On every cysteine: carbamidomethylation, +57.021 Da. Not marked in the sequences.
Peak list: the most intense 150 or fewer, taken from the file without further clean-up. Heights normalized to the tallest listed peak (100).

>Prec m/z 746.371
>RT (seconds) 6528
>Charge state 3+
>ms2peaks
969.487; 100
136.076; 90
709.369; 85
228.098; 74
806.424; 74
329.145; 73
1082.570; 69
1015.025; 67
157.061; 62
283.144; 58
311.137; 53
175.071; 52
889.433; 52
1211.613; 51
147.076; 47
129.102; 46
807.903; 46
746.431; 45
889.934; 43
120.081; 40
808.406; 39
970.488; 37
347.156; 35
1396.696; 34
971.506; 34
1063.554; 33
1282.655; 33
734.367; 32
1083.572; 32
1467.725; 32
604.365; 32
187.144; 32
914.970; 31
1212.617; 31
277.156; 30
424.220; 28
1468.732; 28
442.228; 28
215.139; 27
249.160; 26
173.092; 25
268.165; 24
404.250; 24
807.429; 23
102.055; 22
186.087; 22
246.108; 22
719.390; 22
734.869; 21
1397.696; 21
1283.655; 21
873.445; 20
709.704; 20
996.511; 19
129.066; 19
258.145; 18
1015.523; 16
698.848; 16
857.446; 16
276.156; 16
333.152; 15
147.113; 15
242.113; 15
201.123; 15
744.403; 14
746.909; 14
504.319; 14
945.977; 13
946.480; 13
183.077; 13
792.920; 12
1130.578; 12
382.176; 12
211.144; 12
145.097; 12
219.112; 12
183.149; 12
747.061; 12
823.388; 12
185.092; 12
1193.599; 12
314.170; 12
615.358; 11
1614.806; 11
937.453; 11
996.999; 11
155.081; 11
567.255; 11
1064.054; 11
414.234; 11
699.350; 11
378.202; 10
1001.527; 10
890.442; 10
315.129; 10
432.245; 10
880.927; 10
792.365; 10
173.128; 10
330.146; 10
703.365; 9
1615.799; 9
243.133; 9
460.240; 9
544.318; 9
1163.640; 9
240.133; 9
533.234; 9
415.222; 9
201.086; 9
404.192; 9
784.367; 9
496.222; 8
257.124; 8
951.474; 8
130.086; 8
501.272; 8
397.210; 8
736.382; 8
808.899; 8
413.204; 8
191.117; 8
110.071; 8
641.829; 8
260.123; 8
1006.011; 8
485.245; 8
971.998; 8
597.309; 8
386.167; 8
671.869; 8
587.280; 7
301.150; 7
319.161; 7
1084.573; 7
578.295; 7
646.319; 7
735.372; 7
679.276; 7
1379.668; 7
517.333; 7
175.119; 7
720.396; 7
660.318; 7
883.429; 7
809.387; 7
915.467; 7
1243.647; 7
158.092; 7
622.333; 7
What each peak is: y(1) +K = 147.113, y(2) +E = 276.156, y(3) +K = 404.250, y(4) +L = 517.333, y(5) +S = 604.365, y(6) +D = 719.390, y(7) +S = 806.424, y(8) +Y = 969.487, y(8)²⁺ = 485.245, y(9) +L = 1082.570, y(10) +E = 1211.613, y(11) +A = 1282.655, y(11)²⁺ = 641.829, y(12) +N = 1396.696, y(12)²⁺ = 698.848, y(13) +A = 1467.725, y(13)²⁺ = 734.367, y(14) +F = 1614.806, y(14)²⁺ = 807.903, y(15)²⁺ +Y = 889.433, y(16)²⁺ +L = 945.977, b(2) +SS = 175.071, b(3) +A = 246.108, b(4) +T = 347.156, b(5) +L = 460.240, y(1)-H2O = 129.102, y(1)-NH3 = 130.086, y(2)-H2O = 258.145, y(8)-H2O = 951.474, y(10)-H2O = 1193.599, y(10)-H2O²⁺ = 597.309, y(12)-NH3 = 1379.668, y(15)-NH3²⁺ = 880.927, b(2)-H2O = 157.061, b(3)-H2O = 228.098, b(4)-H2O = 329.145, b(5)-H2O = 442.228, a(2) = 147.076, a(4) = 319.161, a(5) = 432.245, internal AT-CO = 145.097, internal AT-H2O = 155.081, internal AN-CO = 158.092, internal AT = 173.092, internal SL-CO = 173.128, internal AE-H2O = 183.077, internal AN = 186.087, internal TL-CO = 187.144, internal FA-CO = 191.117, internal AE = 201.086, internal SL = 201.123, internal TL = 215.139, internal FA = 219.112, internal SAT-H2O = 242.113, internal EL = 243.133, internal LY-CO = 249.160, internal ANA = 257.124, internal SAT = 260.123, internal LY = 277.156, internal YF-CO = 283.144, internal YF = 311.137, internal AEL = 314.170, internal NAE = 315.129, internal FAN = 333.152, internal TLY = 378.202, internal YFA = 382.176, internal ANAE = 386.167, internal FANA = 404.192, internal LYF = 424.220, internal YFAN = 496.222, imm. E = 102.055, imm. F = 120.081, imm. Y = 136.076, b(4)-H2O 13C = 330.146, y(12)²⁺ 13C = 699.350, y(6) 13C = 720.396, y(13)²⁺ 13C = 734.869, y(13)²⁺ 13C2 = 735.372, y(7) 13C = 807.429, y(14)²⁺ 13C = 808.406, y(15)²⁺ 13C = 889.934, y(15)²⁺ 13C2 = 890.442, y(16)²⁺ 13C = 946.480, y(8) 13C = 970.488, y(9) 13C = 1083.572, y(9) 13C2 = 1084.573, y(10) 13C = 1212.617, y(11) 13C = 1283.655, y(12) 13C = 1397.696, y(13) 13C = 1468.732, y(14) 13C = 1615.799
Assignment: SSATLYFANAELYSDSLKEK - 99%
Molecular formula: C100H153N23O35; Calculated mass: 2236.0899 Da; Share of listed intensity explained: 73%; Cleavages seen: 18 of 19; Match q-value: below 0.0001; Measured neutral mass: 2236.091 Da; Order not fixed by the main ion series: none
Apparently also in the isolation window: IPSLDELEVIEKEEAGSRPK [z=3] - b(2) = 211.144, y(5) = 544.318, y(6) = 615.358, y(7) = 744.403, y(8) = 873.445, y(10) = 1130.578

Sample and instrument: Species of origin: Mus musculus. Membrane preparations extracted with 100 mM Na2CO3 pH 11, pellets solubilized in ComplexioLyte91, short SDS-PAGE, in-gel tryptic digestion; nanoLC C18 reversed-phase, LTQ Orbitrap XL (also Q Exactive HF-X), label-free quantification. Sample details: genotype: wild type; material: intestine; extract: integral membrane fraction (carbonate-extracted); time: adult. Digestion was done with trypsin.